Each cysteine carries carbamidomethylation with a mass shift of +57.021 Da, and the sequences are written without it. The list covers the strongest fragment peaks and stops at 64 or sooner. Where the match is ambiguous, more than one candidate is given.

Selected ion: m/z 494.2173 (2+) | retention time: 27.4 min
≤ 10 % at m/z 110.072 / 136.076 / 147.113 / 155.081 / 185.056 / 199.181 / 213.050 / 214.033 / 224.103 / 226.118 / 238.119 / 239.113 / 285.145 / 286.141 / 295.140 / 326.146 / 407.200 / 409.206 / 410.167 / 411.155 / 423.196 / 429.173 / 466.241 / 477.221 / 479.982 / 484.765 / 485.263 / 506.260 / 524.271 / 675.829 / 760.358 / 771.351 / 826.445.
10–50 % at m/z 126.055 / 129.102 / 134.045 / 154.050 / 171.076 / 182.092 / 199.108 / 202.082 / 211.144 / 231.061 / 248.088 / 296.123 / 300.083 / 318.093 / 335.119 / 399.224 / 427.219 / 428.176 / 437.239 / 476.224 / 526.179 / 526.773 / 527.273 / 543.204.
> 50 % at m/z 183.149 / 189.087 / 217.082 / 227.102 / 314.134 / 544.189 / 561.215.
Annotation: 134.045 -> y1, 183.149 -> internal-PI-CO, 189.087 -> a2, 199.108 -> internal-EP-CO, 202.082 -> internal-SN, 211.144 -> internal-PI, 217.082 -> b2, 227.102 -> internal-EP, 231.061 -> y2-NH3, 248.088 -> y2, 286.141 -> a3, 296.123 -> b3-H2O, 314.134 -> b3, 318.093 -> y3-NH3, 335.119 -> y3, 399.224 -> a4, 409.206 -> b4-H2O, 427.219 -> b4, 428.176 -> internal-PESN, 437.239 -> internal-EPIP, 506.260 -> b5-H2O, 524.271 -> b5, 543.204 -> y5-H2O, 544.189 -> y5-NH3, 561.215 -> y5, 771.351 -> y7
Top candidate: SEPIPESND - confident
Calculated monoisotopic mass: 986.4193 Da
Precursor mass error: +0.8 ppm
Explained intensity: 71%
Backbone bonds with an ion: 7 of 8
Protein match: Protein disulfide-isomerase A3 (PDIA3, P30101)
Protein's organism: Homo sapiens

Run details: The sample analysed here came from Homo sapiens. The spectra were recorded with HCD fragmentation.